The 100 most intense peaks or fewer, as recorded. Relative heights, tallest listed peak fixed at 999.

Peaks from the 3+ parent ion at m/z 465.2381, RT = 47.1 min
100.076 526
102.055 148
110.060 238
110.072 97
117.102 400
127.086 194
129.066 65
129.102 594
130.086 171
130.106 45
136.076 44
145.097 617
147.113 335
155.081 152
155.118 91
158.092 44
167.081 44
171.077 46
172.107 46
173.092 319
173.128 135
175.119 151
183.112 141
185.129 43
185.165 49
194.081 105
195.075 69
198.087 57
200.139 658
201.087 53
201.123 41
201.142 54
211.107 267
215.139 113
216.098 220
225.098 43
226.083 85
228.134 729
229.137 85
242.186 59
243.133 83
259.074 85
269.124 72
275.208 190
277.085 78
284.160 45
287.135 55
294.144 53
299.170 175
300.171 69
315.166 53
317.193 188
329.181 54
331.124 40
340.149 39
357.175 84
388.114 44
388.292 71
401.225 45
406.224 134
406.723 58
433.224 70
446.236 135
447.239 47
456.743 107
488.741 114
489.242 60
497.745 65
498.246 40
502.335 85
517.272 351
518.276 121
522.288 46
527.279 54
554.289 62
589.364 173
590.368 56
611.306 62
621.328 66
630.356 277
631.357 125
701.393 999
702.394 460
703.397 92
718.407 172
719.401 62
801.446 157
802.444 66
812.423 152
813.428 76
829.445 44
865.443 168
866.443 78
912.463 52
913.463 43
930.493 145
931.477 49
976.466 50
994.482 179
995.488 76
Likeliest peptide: ATNLEM[Oxidation]ESNLKK (confidence 99%)
Precursor mass error: +0.4 ppm | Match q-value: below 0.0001 | Source protein: ATP synthase subunit beta, chloroplastic (atpB, Q2PMV0) | Position in protein: 487-498 | Organism: Glycine max | Precursor neutral mass: 1392.692 Da | Residues whose order the peaks leave open: A1-T2
Explained peaks:
147.113: y1
275.208: y2
388.292: y3
502.335: y4
589.364: y5
718.407: y6
865.443: y7
433.224: y7^2
994.482: y8
497.745: y8^2
554.289: y9^2
611.306: y10^2
173.092: b2
287.135: b3
129.102: y1-H2O
130.086: y1-NH3
801.446: y7-CH4SO
401.225: y7-CH4SO^2
930.493: y8-CH4SO
976.466: y8-H2O
488.741: y8-H2O^2
522.288: y9-CH4SO^2
155.081: b2-H2O
269.124: b3-H2O
145.097: a2
315.166: int SNL
329.181: int TNL
331.124: int ESN
357.175: int NLE
102.055: imm(E)
130.106: y1-H2O M+1
489.242: y8-H2O^2 M+1
498.246: y8^2 M+1
590.368: y5 M+1
802.444: y7-CH4SO M+1
866.443: y7 M+1
995.488: y8 M+1
Probable second peptide in the scan: VQALAEAAR/2 at m/z 464.76, with y1 175.119, b2 228.134, b3 299.170, y3 317.193, y4 446.236, y5 517.272, y6 630.356, y7 701.393

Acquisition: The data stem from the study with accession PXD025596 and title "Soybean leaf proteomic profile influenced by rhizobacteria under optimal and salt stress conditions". The sample under study is from Glycine max. Sample conditions: material: leaf; setting: growth chamber, vermiculite; time: 28 days after planting. Proteolysis: trypsin. Instrument used: Q Exactive HF.